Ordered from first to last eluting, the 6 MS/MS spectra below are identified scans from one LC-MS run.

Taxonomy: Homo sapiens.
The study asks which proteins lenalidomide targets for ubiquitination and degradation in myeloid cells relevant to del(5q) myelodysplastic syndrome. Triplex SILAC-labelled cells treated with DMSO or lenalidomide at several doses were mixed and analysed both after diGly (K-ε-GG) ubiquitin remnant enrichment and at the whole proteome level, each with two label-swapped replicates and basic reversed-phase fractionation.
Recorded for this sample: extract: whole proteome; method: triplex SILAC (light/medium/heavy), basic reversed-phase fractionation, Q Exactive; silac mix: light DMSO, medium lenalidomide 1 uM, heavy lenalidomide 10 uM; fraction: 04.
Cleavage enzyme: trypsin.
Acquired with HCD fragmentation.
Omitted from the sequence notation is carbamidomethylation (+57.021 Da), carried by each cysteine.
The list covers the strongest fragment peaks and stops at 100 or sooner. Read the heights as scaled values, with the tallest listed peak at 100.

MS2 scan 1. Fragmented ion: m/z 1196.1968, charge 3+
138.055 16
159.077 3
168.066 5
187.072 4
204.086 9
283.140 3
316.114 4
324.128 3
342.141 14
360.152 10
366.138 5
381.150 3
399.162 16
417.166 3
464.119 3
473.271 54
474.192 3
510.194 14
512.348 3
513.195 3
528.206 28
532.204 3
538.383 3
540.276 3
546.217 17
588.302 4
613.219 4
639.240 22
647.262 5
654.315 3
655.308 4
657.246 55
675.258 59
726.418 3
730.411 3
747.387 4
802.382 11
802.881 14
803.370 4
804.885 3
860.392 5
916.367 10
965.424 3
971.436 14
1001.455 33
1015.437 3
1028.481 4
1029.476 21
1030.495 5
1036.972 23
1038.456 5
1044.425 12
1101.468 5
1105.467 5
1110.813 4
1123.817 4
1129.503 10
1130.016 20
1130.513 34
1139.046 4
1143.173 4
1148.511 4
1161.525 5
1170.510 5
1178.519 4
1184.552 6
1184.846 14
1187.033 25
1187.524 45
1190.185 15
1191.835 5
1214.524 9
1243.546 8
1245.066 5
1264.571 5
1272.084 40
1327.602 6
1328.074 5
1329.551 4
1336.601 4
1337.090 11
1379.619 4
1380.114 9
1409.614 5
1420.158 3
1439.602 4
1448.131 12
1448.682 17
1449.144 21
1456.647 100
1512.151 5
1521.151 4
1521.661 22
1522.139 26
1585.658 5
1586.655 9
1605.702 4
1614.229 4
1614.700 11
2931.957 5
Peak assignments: int GT (159.077), int GE (187.072), int GEE (316.114), b5-H2O+ (342.141), b5+ (360.152), b6-H2O+ (399.162), b6+ (417.166), y5+ (473.271), b7-H2O+ (528.206), int PGSQGL (540.276), b7+ (546.217), y6+ (588.302), a8+ (647.262), b8-H2O+ (657.246), b8+ (675.258), y15++ (802.382), y15++ M+1 (802.881), b11+ (916.367), y19++ (1001.455), y10+ (1029.476), y20++ (1036.972), b12+ (1044.425), y22++ (1130.016), y11+ (1130.513), y23-NH3++ (1178.519), y23++ (1187.033), prec-H2O+++ (1190.185), b14+ (1214.524), y24++ (1243.546), y25++ (1272.084), y26-NH3++ (1327.602), b28++ (1328.074), y27++ (1379.619), y27++ M+1 (1380.114), y29-NH3++ (1448.131), y29++ (1456.647), y30-H2O++ (1512.151), b18+ (1585.658), b18+ M+1 (1586.655), y32-NH3++ (1605.702), y32++ (1614.229)
Sequences that fit:
  SGGGTGEEPGSQGLNGEAGPEDSTRETPSQEN[Deamidated]GPTAK: 0.99
Explained intensity: 63%
Cleavages seen: 18 of 36
Protein's organism: Homo sapiens
Precursor neutral mass: 3585.569 Da

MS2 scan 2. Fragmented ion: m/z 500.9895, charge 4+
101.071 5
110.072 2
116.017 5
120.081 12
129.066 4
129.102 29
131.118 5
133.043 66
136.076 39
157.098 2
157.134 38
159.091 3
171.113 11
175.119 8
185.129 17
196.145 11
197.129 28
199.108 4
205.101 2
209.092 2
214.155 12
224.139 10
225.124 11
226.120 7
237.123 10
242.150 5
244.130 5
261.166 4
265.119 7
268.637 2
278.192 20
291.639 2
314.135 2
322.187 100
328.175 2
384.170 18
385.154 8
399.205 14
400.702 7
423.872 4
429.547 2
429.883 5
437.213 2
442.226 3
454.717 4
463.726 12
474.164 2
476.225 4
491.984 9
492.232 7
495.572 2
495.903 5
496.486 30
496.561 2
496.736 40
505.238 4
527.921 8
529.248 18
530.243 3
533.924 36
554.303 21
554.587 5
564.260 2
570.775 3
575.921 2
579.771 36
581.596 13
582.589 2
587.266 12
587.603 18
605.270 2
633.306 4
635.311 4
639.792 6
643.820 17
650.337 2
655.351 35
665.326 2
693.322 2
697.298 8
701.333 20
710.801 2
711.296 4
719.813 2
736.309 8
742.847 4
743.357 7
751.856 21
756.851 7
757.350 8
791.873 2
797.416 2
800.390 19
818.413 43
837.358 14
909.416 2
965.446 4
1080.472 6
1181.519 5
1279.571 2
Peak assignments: a1+ (101.071), immonium F (120.081), immonium C(cam) (133.043), int PT-CO (171.113), y1+ (175.119), int PT (199.108), a2+ (214.155), b2-H2O+ (224.139), b2-NH3+ (225.124), b2+ (242.150), int DK (244.130), int PTD (314.135), y2+ (322.187), b3-H2O+ (384.170), b3-NH3+ (385.154), y6++ (399.205), y10+++ (429.547), y3+ (437.213), y7-H2O++ (454.717), y7++ (463.726), int CPTD (474.164), int FGRD (476.225), prec-H2O++++ (496.486), prec-NH3++++ (496.736), y8++ (529.248), y13+++ (533.924), y9++ (579.771), y14+++ (587.266), y14+++ M+1 (587.603), y5-NH3+ (633.306), y10-NH3++ (635.311), y10++ (643.820), y5+ (650.337), b6-H2O+ (697.298), y11++ (701.333), y12-H2O++ (742.847), y12++ (751.856), y13-NH3++ (791.873), y13++ (800.390), y7-NH3+ (909.416)
Sequences that fit:
  QLCPTDKTMEFGRDFR: 0.99
Explained intensity: 55%
Cleavages seen: 13 of 15
Protein's organism: Homo sapiens
Precursor neutral mass: 1999.929 Da

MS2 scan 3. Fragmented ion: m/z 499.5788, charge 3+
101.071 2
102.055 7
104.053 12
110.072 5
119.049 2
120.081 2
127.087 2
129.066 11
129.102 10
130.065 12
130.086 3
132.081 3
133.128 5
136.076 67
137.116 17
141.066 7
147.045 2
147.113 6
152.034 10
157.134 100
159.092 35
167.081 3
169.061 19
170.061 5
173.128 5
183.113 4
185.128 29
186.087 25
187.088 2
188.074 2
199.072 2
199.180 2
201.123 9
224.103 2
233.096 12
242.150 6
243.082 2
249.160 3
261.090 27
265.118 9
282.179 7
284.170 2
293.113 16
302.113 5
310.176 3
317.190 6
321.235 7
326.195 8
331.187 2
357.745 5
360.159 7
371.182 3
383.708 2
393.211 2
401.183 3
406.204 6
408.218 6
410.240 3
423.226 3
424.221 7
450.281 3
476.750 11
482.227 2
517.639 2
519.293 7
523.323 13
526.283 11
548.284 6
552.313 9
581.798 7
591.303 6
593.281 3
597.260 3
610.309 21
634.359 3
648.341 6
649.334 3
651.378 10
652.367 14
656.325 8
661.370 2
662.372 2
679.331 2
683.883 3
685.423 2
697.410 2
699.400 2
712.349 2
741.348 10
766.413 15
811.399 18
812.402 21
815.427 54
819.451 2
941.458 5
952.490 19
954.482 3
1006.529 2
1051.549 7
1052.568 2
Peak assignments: immonium Q (101.071), immonium E (102.055), immonium M (104.053), y1-H2O+ (129.102), y1-NH3+ (130.086), immonium Y (136.076), y1+ (147.113), immonium W (159.092), b2-NH3+ (169.061), b2+ (186.087), y2+ (310.176), y5++ (326.195), int MEV (360.159), y6++ (383.708), int VWD (401.183), y3+ (424.221), y7++ (476.750), y8++ (526.283), y4+ (552.313), y9-H2O++ (581.798), y5-NH3+ (634.359), y5+ (651.378), y10++ (656.325), y6+ (766.413), y7+ (952.490), y8+ (1051.549)
Sequences that fit:
  GQMEVWDVKNYK: 0.99
Explained intensity: 35%
Cleavages seen: 9 of 11
Protein's organism: Homo sapiens
Precursor neutral mass: 1495.715 Da

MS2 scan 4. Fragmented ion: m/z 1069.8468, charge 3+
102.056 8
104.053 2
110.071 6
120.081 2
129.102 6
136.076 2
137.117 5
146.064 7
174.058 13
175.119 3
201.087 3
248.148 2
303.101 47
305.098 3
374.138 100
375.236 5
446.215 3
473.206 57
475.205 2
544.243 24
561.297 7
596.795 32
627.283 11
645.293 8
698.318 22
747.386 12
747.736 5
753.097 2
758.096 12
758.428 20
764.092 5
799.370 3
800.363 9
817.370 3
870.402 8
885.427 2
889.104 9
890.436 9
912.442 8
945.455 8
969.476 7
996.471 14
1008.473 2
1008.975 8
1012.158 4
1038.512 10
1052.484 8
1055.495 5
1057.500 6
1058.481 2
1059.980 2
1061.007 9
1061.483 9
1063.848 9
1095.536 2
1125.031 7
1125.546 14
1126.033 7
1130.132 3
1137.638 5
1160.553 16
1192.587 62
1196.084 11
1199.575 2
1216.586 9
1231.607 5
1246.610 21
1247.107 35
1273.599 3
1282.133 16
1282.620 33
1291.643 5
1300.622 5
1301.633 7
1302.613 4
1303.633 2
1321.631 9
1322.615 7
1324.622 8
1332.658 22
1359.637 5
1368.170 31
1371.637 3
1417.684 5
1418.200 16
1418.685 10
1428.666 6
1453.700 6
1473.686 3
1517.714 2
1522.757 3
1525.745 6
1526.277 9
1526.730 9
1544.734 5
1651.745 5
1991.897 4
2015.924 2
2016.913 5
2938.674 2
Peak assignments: immonium E (102.056), immonium M (104.053), immonium H (110.071), a1+ (146.064), b1+ (174.058), y1+ (175.119), int EA (201.087), b2+ (303.101), b3+ (374.138), y3+ (375.236), int PGPGH (446.215), b4+ (473.206), b5+ (544.243), y5+ (561.297), y11++ (596.795), b6-H2O+ (627.283), b6+ (645.293), b7-H2O+ (698.318), y6+ (747.386), b8-H2O+ (799.370), b8+ (817.370), b9-H2O+ (870.402), y16++ (890.436), y18++ (996.471), b19++ (1008.473), y29+++ (1012.158), y9+ (1038.512), y19-NH3++ (1052.484), y19++ (1061.007), prec-H2O+++ (1063.848), y10+ (1095.536), y20++ (1125.031), b22-NH3++ (1125.546), y21++ (1160.553), y11+ (1192.587), y22++ (1196.084), b12-NH3+ (1199.575), b12+ (1216.586), y23++ (1246.610), y23++ M+1 (1247.107), y24-NH3++ (1273.599), y24++ (1282.133), y12-H2O+ (1303.633), y12+ (1321.631), y25++ (1332.658), y26-NH3++ (1359.637), y26++ (1368.170), y27++ (1417.684), b14+ (1428.666), b28++ (1473.686), y29++ (1517.714), y15+ (1651.745), b19+ (2015.924), b19+ M+1 (2016.913)
Sequences that fit:
  [Acetyl]-MEAVATATAAKEPDKGCIEPGPGHWGELSR: 0.99
Explained intensity: 71%
Cleavages seen: 23 of 29
Protein's organism: Homo sapiens
Precursor neutral mass: 3206.519 Da

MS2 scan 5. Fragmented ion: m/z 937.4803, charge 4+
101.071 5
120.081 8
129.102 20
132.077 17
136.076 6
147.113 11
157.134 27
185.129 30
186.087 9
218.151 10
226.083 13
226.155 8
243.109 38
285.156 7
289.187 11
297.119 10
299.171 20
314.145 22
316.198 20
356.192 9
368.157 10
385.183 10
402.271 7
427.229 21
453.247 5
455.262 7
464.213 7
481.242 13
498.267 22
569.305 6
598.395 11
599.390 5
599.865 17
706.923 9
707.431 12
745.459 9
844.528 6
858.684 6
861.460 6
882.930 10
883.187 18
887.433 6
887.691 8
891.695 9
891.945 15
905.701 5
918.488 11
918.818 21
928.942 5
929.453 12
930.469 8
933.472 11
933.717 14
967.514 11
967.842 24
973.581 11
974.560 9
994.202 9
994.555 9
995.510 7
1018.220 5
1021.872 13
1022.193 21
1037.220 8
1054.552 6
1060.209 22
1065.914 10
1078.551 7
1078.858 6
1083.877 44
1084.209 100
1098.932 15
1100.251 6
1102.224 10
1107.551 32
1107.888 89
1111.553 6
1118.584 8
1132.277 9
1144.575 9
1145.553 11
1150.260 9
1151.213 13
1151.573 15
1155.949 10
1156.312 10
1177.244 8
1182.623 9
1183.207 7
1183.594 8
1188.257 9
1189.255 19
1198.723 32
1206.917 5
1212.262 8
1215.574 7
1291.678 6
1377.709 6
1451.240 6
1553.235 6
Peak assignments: immonium Q (101.071), immonium F (120.081), y1-H2O+ (129.102), immonium Y (136.076), y1+ (147.113), a2+ (157.134), b2+ (185.129), y2+ (218.151), y3+ (289.187), b3+ (299.171), int ANQ (314.145), int ANQA (385.183), y4+ (402.271), b4+ (427.229), b5-NH3+ (481.242), b5+ (498.267), b6+ (569.305), y6+ (598.395), y11++ (599.865), y13++ (706.923), y13++ M+1 (707.431), y7+ (745.459), y8+ (844.528), y24+++ (918.488), y24+++ M+1 (918.818), y25+++ (967.514), y25+++ M+1 (967.842), y9+ (973.581), y26+++ (1021.872), y27+++ (1060.209), y28+++ (1083.877), y28+++ M+1 (1084.209), y29+++ (1107.551), y29+++ M+1 (1107.888), y30+++ (1150.260), b31+++ (1177.244), y31+++ (1188.257), y11+ (1198.723)
Sequences that fit:
  LANQAADYFGDAFKQCQYKDTLPKEVFPVLAAK: 0.99
Explained intensity: 55%
Cleavages seen: 18 of 32
Protein's organism: Homo sapiens
Precursor neutral mass: 3745.892 Da

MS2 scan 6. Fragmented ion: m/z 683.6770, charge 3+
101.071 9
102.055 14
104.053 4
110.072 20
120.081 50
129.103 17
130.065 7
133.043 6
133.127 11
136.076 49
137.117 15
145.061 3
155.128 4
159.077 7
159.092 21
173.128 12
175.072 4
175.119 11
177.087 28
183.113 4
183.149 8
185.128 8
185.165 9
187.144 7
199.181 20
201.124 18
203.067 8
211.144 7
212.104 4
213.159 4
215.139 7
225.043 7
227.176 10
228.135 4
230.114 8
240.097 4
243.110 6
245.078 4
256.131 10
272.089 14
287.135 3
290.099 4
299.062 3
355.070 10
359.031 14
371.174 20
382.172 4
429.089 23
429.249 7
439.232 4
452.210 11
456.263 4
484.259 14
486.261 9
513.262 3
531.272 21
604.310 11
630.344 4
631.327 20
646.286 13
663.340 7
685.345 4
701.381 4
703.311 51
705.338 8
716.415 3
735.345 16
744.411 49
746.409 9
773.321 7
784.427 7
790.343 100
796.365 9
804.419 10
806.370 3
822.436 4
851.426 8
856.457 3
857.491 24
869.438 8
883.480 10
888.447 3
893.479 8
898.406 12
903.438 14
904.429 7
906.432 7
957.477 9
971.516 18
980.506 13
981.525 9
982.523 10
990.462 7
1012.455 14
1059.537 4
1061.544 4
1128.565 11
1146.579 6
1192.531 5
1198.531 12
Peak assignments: immonium Q (101.071), immonium F (120.081), a1+ (133.043), y1+ (175.119), int SDS-H2O (272.089), int SDS (290.099), b3+ (371.174), y8++ (452.210), a4+ (456.263), b4+ (484.259), y4+ (531.272), b5+ (631.327), y5+ (646.286), y6+ (703.311), a6+ (716.415), b6+ (744.411), y7-NH3+ (773.321), y7+ (790.343), b7+ (857.491), y8+ (903.438), y9+ (990.462), b9+ (1059.537), b10-H2O+ (1128.565), b10+ (1146.579), y11+ (1192.531)
Sequences that fit:
  CPLIFIISDSLSGDNNQR: 0.99
Explained intensity: 41%
Cleavages seen: 12 of 17
Protein's organism: Homo sapiens
Precursor neutral mass: 2048.009 Da